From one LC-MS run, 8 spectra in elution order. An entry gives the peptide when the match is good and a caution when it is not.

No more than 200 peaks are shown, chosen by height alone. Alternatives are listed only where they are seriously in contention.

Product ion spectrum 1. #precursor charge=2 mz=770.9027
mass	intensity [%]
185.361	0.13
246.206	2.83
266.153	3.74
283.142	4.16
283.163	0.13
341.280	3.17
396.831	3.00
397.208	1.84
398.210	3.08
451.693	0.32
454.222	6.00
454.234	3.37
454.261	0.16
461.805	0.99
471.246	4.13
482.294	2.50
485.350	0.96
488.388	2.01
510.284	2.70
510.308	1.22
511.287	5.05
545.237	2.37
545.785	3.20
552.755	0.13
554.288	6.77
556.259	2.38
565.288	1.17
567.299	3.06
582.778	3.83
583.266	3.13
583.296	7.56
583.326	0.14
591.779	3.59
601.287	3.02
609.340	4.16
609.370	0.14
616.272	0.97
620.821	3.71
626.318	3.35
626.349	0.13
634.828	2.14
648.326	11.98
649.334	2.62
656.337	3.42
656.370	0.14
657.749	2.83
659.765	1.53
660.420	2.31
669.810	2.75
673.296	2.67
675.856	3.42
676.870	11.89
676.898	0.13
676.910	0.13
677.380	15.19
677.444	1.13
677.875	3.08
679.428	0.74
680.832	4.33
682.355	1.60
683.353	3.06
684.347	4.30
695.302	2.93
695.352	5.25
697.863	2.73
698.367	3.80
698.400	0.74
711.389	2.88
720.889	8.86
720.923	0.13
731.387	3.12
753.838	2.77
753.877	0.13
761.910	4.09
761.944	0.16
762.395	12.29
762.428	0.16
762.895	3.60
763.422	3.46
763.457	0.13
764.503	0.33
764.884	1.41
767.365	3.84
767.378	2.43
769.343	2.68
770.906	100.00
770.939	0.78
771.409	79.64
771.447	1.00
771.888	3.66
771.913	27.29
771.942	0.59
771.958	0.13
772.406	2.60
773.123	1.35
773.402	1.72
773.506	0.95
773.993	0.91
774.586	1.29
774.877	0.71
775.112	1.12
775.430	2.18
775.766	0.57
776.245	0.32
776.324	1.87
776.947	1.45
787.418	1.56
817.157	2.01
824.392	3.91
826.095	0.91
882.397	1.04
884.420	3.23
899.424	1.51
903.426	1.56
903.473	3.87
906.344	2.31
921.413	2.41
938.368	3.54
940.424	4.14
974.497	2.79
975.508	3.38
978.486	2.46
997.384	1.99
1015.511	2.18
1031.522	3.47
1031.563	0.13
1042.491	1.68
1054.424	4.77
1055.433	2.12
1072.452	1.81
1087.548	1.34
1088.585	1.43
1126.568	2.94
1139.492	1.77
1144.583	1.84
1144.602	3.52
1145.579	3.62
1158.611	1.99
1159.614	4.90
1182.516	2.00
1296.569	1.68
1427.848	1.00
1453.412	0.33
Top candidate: TSHALQEDD[Carbamidomethyl]KLVK
Probability: 50%
Alternatives: none
Ion assignments: 762.395 prec-NH3^2+, 648.326 b11^2+, 676.870 y11^2+, 1054.424 b9, 761.910 prec-H2O^2+, 903.473 y7, 767.365 b7, 582.778 b10-H2O^2+, 698.367 b12^2+ M+1, 762.895 prec-NH3^2+ M+1, 591.779 b10^2+, 1144.602 y9, 1031.522 y8, 583.266 b10-NH3^2+, 697.863 b12^2+, 1055.433 b9 M+1, 1182.516 b10, 882.397 b8

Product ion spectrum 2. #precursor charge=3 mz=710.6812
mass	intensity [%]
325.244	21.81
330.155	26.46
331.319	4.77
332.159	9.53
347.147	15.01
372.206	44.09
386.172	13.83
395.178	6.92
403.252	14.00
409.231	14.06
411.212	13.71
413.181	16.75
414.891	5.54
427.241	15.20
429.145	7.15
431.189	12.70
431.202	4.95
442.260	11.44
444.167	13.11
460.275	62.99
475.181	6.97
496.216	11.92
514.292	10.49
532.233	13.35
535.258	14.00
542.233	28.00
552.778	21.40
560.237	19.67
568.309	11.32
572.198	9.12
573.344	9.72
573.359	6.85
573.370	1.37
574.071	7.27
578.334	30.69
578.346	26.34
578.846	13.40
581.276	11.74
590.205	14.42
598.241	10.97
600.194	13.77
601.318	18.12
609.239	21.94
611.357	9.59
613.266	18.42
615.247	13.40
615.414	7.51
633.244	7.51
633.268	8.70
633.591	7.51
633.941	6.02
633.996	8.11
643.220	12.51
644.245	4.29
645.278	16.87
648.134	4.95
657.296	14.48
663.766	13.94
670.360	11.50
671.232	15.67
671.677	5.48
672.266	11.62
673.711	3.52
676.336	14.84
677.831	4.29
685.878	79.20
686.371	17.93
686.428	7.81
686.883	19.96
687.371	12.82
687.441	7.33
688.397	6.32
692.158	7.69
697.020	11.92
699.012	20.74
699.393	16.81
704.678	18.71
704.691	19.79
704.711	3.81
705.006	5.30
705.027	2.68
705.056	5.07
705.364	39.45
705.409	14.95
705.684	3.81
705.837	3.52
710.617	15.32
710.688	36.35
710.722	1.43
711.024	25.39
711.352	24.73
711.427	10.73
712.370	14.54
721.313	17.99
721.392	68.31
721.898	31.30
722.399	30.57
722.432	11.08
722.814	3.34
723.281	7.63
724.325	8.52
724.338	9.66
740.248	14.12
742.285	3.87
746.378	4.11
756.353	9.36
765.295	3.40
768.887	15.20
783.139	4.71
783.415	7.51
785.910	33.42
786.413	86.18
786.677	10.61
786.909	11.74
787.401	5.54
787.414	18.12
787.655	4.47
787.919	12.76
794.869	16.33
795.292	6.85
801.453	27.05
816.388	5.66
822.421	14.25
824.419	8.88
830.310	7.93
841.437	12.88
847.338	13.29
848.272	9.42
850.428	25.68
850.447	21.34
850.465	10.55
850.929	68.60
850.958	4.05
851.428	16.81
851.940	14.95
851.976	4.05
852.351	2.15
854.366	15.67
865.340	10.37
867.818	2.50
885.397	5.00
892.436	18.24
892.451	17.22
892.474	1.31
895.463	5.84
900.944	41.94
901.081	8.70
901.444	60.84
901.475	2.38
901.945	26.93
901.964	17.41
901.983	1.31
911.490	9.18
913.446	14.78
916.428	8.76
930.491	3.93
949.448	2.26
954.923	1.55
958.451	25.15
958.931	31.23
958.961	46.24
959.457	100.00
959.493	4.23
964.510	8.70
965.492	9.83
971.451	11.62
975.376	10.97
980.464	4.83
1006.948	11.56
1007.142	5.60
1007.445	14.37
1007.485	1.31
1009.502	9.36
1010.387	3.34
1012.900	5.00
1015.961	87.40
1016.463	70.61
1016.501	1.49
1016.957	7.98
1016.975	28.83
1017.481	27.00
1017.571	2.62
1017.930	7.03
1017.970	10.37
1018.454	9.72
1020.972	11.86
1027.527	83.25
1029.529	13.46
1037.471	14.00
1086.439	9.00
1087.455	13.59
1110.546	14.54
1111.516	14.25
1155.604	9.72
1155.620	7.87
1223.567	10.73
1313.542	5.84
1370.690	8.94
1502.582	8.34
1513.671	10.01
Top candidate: VDDTEEASQKPED[Carbamidomethyl]ILAQGK
Probability: 45%
Alternatives: VDDTEEASQKPEDILAQGK[Carbamidomethyl] (10%)
Ion assignments (first sequence): 959.457 y17^2+ M+2, 1015.961 y18^2+, 1027.527 y9, 685.878 y12^2+, 1016.463 y18^2+ M+1, 721.392 y13^2+, 901.444 y16^2+ M+1, 958.961 y17^2+ M+1, 900.944 y16^2+, 785.910 y14^2+, 721.898 y13^2+ M+1, 722.399 y13^2+ M+2, 801.453 y7, 901.945 y16^2+ M+2, 850.428 y15^2+, 958.451 y17^2+, 704.678 prec-H2O^3+, 892.436 y16-NH3^2+, 913.446 y8-NH3, 712.370 y13-H2O^2+, 847.338 b8, 841.437 y15-H2O^2+, 975.376 b9, 1086.439 b10-NH3, 1016.957 y18^2+ M+2, 1155.620 y10, 705.006 prec-H2O^3+ M+1, 930.491 y8, 742.285 b7-H2O, 949.448 y17-H2O^2+

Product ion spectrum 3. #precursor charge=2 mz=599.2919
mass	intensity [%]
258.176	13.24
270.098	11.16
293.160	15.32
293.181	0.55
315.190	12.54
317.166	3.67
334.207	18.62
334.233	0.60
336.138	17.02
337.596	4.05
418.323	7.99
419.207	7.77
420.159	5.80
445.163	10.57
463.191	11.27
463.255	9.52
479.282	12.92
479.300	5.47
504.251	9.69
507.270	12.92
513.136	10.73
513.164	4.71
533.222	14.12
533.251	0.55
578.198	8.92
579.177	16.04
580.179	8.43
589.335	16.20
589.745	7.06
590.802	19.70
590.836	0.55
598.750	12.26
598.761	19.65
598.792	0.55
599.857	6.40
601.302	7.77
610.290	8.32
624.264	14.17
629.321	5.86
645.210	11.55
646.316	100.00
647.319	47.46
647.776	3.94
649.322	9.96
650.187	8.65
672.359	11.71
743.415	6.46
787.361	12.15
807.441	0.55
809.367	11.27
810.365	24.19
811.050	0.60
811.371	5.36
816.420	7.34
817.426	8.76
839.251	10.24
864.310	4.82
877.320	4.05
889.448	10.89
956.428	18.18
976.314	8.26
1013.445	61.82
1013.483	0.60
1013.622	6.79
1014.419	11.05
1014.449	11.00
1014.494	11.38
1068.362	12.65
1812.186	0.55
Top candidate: AIGFYPSE[Carbamidomethyl]EK
Probability: 35%
Alternatives: AIGFYPSEE[Carbamidomethyl]K (30%)
Ion assignments (first sequence): 646.316 y5, 1013.445 y8, 647.319 y5 M+1, 956.428 y7, 809.367 y6, 649.322 b6

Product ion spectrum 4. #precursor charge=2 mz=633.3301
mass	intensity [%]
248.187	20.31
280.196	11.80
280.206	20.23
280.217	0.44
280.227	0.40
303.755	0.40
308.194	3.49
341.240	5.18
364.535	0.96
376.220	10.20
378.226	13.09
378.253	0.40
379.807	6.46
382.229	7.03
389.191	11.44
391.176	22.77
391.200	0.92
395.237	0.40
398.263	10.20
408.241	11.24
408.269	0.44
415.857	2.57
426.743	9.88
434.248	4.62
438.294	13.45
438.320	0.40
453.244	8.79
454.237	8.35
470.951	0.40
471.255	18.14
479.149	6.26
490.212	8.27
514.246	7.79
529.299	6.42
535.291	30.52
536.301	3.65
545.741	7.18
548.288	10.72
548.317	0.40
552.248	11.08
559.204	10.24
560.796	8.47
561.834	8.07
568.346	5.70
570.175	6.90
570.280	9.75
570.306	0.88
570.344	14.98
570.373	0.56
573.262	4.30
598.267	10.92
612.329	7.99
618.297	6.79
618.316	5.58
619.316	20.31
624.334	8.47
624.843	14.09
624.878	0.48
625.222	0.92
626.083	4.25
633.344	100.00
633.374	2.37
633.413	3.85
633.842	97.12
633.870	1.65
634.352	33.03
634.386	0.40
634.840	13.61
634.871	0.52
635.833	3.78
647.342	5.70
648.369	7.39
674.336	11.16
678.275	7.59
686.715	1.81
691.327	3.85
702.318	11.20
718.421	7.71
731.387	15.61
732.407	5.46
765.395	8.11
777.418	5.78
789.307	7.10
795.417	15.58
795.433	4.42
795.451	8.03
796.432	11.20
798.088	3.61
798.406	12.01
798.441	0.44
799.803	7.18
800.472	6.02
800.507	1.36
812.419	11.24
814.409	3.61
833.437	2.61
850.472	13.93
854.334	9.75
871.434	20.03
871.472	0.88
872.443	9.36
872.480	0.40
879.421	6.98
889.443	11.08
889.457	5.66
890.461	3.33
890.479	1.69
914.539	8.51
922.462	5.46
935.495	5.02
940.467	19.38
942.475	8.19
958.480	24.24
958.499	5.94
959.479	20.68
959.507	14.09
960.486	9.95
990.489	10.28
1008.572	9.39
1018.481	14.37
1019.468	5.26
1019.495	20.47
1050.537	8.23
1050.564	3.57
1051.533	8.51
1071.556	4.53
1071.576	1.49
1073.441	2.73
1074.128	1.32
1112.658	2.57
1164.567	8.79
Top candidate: [Carbamidomethyl]-HIYFITGETK
Probability: 45%
Alternatives: H[Carbamidomethyl]IYFITGETK (40%)
Ion assignments (first sequence): 958.480 y8, 959.479 y8 M+1, 871.434 b7-H2O, 940.467 y8-H2O, 731.387 b5, 795.417 y7, 1018.481 b8, 990.489 a8, 960.486 y8 M+2, 872.443 b7-H2O M+1, 624.334 prec-H2O^2+, 618.297 b4, 777.418 y7-H2O, 889.457 b7, 814.409 b6-H2O, 890.461 b7 M+1, 1071.576 y9

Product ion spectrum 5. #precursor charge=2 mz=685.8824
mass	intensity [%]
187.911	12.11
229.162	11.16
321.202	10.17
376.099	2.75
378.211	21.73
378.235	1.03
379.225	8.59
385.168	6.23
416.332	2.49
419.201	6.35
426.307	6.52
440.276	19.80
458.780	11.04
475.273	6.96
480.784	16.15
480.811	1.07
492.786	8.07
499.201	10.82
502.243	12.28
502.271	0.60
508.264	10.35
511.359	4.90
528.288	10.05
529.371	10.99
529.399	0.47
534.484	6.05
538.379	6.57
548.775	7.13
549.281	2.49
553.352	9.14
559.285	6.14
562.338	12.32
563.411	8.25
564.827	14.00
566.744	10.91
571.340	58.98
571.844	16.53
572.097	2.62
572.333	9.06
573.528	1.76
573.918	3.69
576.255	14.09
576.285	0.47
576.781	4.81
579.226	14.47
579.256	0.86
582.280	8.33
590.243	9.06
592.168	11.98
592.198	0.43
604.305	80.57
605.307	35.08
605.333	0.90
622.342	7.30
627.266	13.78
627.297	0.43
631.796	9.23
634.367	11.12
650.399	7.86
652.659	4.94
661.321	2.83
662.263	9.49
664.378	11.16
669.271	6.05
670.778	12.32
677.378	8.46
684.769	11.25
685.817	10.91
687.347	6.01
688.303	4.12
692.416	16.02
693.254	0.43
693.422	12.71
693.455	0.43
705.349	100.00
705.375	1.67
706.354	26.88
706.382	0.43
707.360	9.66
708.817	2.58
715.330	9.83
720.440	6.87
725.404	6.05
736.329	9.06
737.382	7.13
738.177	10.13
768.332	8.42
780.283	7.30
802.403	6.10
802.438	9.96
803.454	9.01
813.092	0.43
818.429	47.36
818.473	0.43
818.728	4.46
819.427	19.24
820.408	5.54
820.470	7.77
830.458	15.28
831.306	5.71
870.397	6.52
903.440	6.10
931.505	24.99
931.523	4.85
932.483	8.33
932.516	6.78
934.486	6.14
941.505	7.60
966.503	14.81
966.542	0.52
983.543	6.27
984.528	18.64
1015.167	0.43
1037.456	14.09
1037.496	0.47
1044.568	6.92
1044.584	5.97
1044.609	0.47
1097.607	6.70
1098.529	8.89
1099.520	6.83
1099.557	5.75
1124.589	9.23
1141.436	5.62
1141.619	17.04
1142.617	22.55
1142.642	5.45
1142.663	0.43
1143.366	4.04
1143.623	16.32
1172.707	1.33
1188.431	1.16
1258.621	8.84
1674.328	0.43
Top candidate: TQPLLLTPE[Carbamidomethyl]SSK
Probability: 35%
Alternatives: none
Ion assignments: 705.349 y6, 604.305 y5, 571.340 y10^2+, 818.429 y7, 605.307 y5 M+1, 706.354 y6 M+1, 931.505 y8, 819.427 y7 M+1, 571.844 y10^2+ M+1, 707.360 y6 M+2, 677.378 prec-NH3^2+, 932.516 y8 M+1, 1044.584 y9, 688.303 y6-NH3

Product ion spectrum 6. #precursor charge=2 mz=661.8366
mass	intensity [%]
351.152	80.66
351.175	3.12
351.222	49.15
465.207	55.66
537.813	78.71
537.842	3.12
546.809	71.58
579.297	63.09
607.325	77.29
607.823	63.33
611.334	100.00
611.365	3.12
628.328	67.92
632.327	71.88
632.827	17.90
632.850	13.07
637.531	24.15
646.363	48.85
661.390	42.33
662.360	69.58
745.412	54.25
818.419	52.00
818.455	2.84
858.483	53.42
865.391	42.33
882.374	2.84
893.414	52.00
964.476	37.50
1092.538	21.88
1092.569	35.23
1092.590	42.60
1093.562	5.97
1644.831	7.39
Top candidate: TEFSIIH[Carbamidomethyl]YAGK
Probability: 35%
Alternatives: none
Ion assignments: 611.334 y10^2+, 632.327 y5, 546.809 y9^2+, 465.207 b4, 745.412 y6

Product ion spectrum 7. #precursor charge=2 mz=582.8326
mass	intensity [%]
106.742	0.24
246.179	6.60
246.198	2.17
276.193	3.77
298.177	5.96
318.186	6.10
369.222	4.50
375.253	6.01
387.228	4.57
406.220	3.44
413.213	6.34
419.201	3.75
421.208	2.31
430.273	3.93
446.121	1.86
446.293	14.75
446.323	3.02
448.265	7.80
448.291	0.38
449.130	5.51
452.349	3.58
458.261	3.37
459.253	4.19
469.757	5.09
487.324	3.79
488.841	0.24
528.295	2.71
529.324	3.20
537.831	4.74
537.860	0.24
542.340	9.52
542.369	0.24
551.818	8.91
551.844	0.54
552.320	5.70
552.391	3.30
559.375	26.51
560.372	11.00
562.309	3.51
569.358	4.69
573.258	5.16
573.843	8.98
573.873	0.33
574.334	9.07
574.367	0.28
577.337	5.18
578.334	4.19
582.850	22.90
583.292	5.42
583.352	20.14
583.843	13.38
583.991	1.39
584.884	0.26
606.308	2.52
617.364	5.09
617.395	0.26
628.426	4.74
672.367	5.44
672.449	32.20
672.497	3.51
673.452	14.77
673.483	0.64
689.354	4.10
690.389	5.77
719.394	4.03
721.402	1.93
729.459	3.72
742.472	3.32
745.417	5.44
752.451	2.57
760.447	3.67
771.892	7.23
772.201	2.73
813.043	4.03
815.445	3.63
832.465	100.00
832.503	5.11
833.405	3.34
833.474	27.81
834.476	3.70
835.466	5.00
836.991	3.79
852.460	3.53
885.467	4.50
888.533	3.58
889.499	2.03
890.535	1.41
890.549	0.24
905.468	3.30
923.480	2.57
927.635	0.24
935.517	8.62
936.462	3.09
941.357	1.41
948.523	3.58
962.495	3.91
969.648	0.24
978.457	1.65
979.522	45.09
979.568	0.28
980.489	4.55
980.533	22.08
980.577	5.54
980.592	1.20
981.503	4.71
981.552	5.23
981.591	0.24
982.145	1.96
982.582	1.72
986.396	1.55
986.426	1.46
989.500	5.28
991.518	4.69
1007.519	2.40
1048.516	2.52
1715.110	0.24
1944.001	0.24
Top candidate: K[Carbamidomethyl]FC[Carbamidomethyl]LLAVTR
Probability: 25%
Alternatives: [Carbamidomethyl]-KFC[Carbamidomethyl]LLAVTR (20%)
Ion assignments (first sequence): 832.465 y7, 979.522 y8, 672.449 y6, 833.474 y7 M+1, 980.533 y8 M+1, 673.452 y6 M+1, 542.340 y5-NH3, 719.394 b5, 962.495 y8-NH3, 834.476 y7 M+2, 815.445 y7-NH3, 606.308 b4, 889.499 b7

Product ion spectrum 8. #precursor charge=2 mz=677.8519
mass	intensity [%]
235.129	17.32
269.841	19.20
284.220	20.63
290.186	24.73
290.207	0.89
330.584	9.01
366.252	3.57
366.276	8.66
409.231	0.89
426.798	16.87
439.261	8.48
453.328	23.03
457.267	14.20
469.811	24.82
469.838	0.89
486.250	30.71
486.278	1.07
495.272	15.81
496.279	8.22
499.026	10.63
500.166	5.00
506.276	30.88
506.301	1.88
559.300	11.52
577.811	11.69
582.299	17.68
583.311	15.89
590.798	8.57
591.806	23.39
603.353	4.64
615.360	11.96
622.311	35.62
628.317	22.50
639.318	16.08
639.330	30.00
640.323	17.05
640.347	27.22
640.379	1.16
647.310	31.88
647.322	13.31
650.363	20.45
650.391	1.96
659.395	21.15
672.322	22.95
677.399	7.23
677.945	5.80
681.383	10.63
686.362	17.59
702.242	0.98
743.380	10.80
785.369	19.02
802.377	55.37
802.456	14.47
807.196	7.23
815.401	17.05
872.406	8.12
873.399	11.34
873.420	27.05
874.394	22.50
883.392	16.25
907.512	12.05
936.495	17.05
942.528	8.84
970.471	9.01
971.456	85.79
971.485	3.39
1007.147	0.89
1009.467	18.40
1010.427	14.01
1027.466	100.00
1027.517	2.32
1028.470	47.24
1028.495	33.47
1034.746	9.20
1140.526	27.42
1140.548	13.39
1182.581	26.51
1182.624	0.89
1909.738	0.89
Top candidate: TLLGPAYGSPIEH
Probability: 99%
Alternatives: none
Ion assignments: 1027.466 y10, 802.377 y7, 1028.470 y10 M+1, 873.420 y8, 1009.467 y10-H2O, 582.299 y5, 639.318 y6, 1140.548 y11, 970.471 y9

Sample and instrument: Organism: Mus musculus. Sample details: method: nanoLC-MS/MS, timsTOF Pro. Proteolysis: trypsin.